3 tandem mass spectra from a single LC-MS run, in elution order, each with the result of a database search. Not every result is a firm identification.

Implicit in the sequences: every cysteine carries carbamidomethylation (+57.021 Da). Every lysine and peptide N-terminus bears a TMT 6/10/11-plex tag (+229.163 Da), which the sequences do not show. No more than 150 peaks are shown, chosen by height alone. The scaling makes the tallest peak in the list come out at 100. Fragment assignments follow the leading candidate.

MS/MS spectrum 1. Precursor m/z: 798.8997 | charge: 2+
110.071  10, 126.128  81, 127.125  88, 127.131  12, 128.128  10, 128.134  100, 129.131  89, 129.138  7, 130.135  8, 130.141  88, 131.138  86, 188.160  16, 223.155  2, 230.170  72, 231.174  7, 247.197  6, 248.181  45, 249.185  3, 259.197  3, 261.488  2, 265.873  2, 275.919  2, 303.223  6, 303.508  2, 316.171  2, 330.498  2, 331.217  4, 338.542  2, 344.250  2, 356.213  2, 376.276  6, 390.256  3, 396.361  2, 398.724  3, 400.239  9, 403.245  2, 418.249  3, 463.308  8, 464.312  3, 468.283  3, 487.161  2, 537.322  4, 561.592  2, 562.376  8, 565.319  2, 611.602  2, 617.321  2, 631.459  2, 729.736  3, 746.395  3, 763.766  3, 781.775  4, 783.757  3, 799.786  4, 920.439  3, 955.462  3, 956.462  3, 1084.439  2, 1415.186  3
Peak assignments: 376.276 is y1, 463.308 is y2, 562.376 is y3, 331.217 is b1, 418.249 is b2, 565.319 is b3, 400.239 is b2-H2O, 303.223 is a1, 390.256 is a2, 537.322 is a3, 230.170 is tag ion, 126.128 is reporter, 127.125 is reporter, 127.131 is reporter, 128.128 is reporter, 128.134 is reporter, 129.131 is reporter, 129.138 is reporter, 130.135 is reporter, 130.141 is reporter, 131.138 is reporter, 231.174 is tag ion isotope, 464.312 is y2 isotope
Assignment: TSFS(ph)TSDVSK
Probability: 45%
Not ruled out: TSFSTS(ph)DVSK (confidence 30%); TSFST(ph)SDVSK (confidence 25%)
Observed mass: 1595.785 Da

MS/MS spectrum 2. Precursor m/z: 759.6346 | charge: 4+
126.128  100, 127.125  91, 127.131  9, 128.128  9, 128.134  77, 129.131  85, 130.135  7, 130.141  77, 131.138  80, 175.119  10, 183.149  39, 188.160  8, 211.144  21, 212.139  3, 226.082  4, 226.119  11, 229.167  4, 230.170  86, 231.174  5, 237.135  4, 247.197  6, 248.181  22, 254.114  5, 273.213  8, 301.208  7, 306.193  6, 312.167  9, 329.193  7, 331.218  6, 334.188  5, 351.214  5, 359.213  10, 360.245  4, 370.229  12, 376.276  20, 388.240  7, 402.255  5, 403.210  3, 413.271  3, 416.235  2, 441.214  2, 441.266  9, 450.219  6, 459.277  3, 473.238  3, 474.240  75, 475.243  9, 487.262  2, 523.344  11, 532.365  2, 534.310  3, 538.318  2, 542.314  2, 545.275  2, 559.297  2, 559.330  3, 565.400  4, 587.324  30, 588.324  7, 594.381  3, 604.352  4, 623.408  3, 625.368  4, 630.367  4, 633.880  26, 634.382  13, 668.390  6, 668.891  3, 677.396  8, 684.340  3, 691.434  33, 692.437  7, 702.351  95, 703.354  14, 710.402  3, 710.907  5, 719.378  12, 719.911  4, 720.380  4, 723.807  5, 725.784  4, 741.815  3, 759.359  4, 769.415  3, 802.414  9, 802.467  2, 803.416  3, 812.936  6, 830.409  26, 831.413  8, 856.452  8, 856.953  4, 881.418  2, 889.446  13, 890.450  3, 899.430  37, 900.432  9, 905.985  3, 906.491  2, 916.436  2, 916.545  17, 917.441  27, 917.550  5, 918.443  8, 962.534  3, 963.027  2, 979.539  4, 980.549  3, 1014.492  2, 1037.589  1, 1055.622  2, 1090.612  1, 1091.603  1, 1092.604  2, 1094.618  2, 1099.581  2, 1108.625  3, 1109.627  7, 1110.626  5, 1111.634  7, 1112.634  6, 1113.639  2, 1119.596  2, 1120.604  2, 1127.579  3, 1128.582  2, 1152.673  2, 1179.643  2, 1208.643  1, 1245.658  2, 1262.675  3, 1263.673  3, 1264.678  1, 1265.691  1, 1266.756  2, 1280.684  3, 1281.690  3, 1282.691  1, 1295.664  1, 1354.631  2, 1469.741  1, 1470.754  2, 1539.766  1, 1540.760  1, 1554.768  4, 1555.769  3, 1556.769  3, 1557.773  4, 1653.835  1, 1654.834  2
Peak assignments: 376.276 is y1, 523.344 is y2, 594.381 is y3, 691.434 is y4, 916.545 is y6, 1266.756 is y9, 633.880 is y9++, 359.213 is b1, 474.240 is b2, 587.324 is b3, 702.351 is b4, 830.409 is b5, 917.441 is b6, 1014.492 is b7, 1127.579 is b8, 802.467 is y5-NH3, 1055.622 is y7-NH3, 1152.673 is y8-NH3, 625.368 is y9-NH3++, 668.390 is y10-H3PO4++, 769.415 is y12-H3PO4++, 812.936 is y13-H3PO4++, 856.452 is y14-H3PO4++, 905.985 is y15-H3PO4++, 962.534 is y16-H3PO4++, 684.340 is b4-H2O, 899.430 is b6-H2O, 1208.643 is b9-H2O, 1295.664 is b10-H2O, 1469.741 is b12-H2O, 331.218 is a1, 559.330 is a3, 802.414 is a5, 889.446 is a6, 1099.581 is a8, 183.149 is int(PL-CO), 211.144 is int(PL), 226.119 is int(PQ), 351.214 is int(PPR), 230.170 is tag ion, 126.128 is reporter, 127.125 is reporter, 127.131 is reporter, 128.128 is reporter, 128.134 is reporter, 129.131 is reporter, 130.135 is reporter, 130.141 is reporter, 131.138 is reporter, 231.174 is tag ion isotope, 475.243 is b2 isotope, 588.324 is b3 isotope, 634.382 is y9++ isotope, 668.891 is y10-H3PO4++ isotope, 692.437 is y4 isotope, 703.354 is b4 isotope, 803.416 is a5 isotope, 831.413 is b5 isotope, 856.953 is y14-H3PO4++ isotope, 890.450 is a6 isotope, 900.432 is b6-H2O isotope, 906.491 is y15-H3PO4++ isotope, 917.550 is y6 isotope, 918.443 is b6 isotope, 1128.582 is b8 isotope, 1470.754 is b12-H2O isotope
Assignment: EDLDQSPLVSSSDS(ph)PPRPQPAFK
Probability: 65%
Not ruled out: EDLDQSPLVSSS(ph)DSPPRPQPAFK (confidence 25%); EDLDQSPLVSS(ph)SDSPPRPQPAFK (confidence 5%)
Observed mass: 3034.509 Da

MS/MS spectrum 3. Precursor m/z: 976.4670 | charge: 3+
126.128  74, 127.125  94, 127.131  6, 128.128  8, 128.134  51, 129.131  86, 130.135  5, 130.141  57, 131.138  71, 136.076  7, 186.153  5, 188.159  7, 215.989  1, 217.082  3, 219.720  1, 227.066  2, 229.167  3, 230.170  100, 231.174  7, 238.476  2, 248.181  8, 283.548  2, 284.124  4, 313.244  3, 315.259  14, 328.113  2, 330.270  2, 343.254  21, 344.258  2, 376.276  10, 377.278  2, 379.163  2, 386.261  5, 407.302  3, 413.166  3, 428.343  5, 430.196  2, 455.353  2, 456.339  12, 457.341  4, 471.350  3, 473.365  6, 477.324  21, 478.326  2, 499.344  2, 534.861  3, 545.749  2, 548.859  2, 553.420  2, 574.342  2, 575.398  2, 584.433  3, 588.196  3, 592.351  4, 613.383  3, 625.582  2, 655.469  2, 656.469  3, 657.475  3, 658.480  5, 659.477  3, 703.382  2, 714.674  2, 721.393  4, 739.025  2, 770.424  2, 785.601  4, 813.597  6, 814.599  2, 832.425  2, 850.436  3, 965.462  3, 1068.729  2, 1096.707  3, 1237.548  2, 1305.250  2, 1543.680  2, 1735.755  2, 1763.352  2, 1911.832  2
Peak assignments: 376.276 is y1, 477.324 is y2, 592.351 is y3, 721.393 is y4, 850.436 is y5, 965.462 is y6, 343.254 is b1, 456.339 is b2, 813.597 is b3, 407.302 is b3++, 1096.707 is b6, 548.859 is b6++, 613.383 is b7++, 574.342 is y3-H2O, 703.382 is y4-H2O, 832.425 is y5-H2O, 315.259 is a1, 428.343 is a2, 785.601 is a3, 284.124 is int(PGE), 413.166 is int(PGEE), 136.076 is immonium Y, 230.170 is tag ion, 126.128 is reporter, 127.125 is reporter, 127.131 is reporter, 128.128 is reporter, 128.134 is reporter, 129.131 is reporter, 130.135 is reporter, 130.141 is reporter, 131.138 is reporter, 231.174 is tag ion isotope, 344.258 is b1 isotope, 377.278 is y1 isotope, 457.341 is b2 isotope, 478.326 is y2 isotope, 814.599 is b3 isotope
Assignment: LLKPGEEPS(ph)EY(ph)TDEEDTK
Probability: 35%
Not ruled out: LLKPGEEPSEY(ph)T(ph)DEEDTK (confidence 30%); LLKPGEEPS(ph)EYT(ph)DEEDTK (confidence 30%)
Observed mass: 2926.379 Da

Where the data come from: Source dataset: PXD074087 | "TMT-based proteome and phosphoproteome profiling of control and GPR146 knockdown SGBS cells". The sample material stems from Homo sapiens. The study asks how the orphan receptor GPR146 shapes protein abundance and phosphorylation signalling in human SGBS preadipocytes. Control and GPR146 knockdown cells (three replicates each) were multiplexed with TMT6plex and analysed as total proteome input and as TiO2-enriched phosphopeptides, each fractionated by high-pH reversed phase. Sample details: strain: SGBS; material: preadipocyte cells; extract: TiO2-enriched phosphopeptides; multiplexed conditions: control and GPR146 knockdown, 3 replicates each. The digestion used trypsin. MS instrument: Orbitrap Fusion Lumos | fragmentation: HCD.